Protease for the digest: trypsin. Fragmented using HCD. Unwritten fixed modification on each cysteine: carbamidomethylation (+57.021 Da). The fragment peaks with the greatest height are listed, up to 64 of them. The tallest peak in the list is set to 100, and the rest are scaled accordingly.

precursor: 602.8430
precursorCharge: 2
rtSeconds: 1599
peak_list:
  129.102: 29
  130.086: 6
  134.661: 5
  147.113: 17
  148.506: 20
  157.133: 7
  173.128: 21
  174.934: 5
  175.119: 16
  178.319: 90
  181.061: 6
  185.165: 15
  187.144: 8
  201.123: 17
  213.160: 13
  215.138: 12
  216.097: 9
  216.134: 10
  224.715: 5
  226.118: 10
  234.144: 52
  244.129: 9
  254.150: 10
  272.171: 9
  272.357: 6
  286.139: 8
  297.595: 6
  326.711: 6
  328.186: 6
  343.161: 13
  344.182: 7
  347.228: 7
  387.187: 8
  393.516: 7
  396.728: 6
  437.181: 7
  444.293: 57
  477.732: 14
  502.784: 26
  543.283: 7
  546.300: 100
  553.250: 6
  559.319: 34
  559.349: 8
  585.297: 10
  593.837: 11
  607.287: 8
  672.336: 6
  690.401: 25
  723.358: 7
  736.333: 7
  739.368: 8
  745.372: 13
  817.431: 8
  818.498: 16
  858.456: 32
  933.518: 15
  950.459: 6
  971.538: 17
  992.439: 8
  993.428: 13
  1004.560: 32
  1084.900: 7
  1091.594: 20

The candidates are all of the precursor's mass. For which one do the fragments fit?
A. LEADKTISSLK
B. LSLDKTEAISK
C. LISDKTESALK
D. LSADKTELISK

D

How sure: 99%
Labelled peaks:
m/z 129.102: y1-H2O
m/z 130.086: y1-NH3
m/z 147.113: y1
m/z 173.128: a2
m/z 201.123: b2
m/z 216.134: y2-H2O
m/z 234.144: y2
m/z 244.129: internal DK
m/z 254.150: b3-H2O
m/z 344.182: internal TEL
m/z 347.228: y3
m/z 387.187: b4
m/z 502.784: y9²⁺
m/z 546.300: y10²⁺
m/z 593.837: precursor-H2O²⁺
m/z 690.401: y6
m/z 745.372: b7
m/z 818.498: y7
m/z 858.456: b8
m/z 933.518: y8
m/z 971.538: b9
m/z 1004.560: y9
m/z 1091.594: y10